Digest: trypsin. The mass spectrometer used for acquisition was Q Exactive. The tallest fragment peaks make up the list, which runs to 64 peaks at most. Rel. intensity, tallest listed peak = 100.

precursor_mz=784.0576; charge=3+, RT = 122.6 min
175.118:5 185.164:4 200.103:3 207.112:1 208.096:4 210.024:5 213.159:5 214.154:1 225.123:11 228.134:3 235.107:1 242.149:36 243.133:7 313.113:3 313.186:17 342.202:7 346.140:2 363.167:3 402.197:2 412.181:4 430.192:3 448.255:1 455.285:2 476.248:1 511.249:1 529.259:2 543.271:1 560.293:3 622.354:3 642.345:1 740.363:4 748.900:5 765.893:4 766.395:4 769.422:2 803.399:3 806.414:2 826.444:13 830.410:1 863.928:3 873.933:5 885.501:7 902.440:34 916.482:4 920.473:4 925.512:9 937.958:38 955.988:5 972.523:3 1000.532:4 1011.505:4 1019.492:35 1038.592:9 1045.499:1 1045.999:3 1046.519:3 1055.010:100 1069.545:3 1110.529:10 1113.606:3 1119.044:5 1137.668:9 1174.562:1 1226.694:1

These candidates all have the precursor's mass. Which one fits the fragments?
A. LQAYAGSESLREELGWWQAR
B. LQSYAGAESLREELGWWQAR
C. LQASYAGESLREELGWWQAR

It is A, LQAYAGSESLREELGWWQAR. Per candidate, the matched b and y ions number 17 for A, 12 for B and 13 for C.

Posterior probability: 99%
Explained peaks: y1 at 175.118, int QA at 200.103, int AY-28 at 207.112, a2 at 214.154, b2-17 at 225.123, int AY at 235.107, b2 at 242.149, int EL at 243.133, b3 at 313.186, int QAY at 363.167, y6(2+) at 402.197, a4 at 448.255, b4 at 476.248, y4-17 at 543.271, y4 at 560.293, y12(2+) at 765.893, y12(2+) iso1 at 766.395, y6 at 803.399, y13(2+) at 830.410, y14(2+) at 873.933, y15(2+) at 902.440, y7 at 916.482, y16(2+) at 937.958, y17(2+) at 1019.492, y18-18(2+) at 1045.999, y18(2+) at 1055.010, y19-17(2+) at 1110.529, y19(2+) at 1119.044, y9 at 1174.562